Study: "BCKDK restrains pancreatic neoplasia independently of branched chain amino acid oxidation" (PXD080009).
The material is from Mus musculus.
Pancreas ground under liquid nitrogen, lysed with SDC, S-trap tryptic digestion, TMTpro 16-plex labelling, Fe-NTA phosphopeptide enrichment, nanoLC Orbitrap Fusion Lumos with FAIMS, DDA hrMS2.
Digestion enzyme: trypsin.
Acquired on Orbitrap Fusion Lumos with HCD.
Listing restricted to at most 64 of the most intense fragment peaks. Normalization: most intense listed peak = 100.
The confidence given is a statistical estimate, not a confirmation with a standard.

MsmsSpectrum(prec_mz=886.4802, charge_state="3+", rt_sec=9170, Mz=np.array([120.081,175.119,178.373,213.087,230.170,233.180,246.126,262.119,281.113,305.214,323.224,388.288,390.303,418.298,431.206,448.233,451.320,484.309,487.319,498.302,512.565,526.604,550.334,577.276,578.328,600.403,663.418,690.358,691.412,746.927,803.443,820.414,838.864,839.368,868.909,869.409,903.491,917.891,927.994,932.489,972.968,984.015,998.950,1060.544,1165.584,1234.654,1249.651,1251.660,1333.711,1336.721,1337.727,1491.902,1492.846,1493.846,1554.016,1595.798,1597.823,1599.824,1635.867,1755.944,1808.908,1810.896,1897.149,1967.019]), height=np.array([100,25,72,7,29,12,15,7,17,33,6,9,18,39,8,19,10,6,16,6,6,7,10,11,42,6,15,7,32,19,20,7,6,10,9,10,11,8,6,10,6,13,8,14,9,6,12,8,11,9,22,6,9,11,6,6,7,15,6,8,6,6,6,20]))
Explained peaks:
- 175.119: y1 +R
- 448.233: y3 +C[+57.0215]I
- 577.276: y4 +E
- 690.358: y5 +L
- 803.443: y6 +L
- 932.489: y7 +E
- 1060.544: y8 +Q
- 1492.846: y9 +K[+304.2071]
- 746.927: y9++
- 1967.019: y13
- 984.015: y13++
- 418.298: b1 +[+304.2071]-L
- 578.328: b2 +C[+57.0215]
- 691.412: b3 +L
- 903.491: b5 +PD
- 1165.584: b7 +FD
- 927.994: b10++ +K[+304.2071]QE
- 431.206: y3-NH3
- 390.303: a1
- 550.334: a2
- 663.418: a3
- 213.087: internal PD
- 120.081: F immonium
- 305.214: whole tag
- 1493.846: y9 isotope
Top candidate: [+304.2071]-LC[+57.0215]LPDFDK[+304.2071]QELLEC[+57.0215]IR (almost certain)
Modified residues: a TMTpro tag on the N-terminus, carbamidomethylation on C2, a TMTpro tag on K8 and carbamidomethylation on C14
Precursor error: -1.0 ppm
Share of listed intensity explained: 54%
Bond coverage: 12 of 15
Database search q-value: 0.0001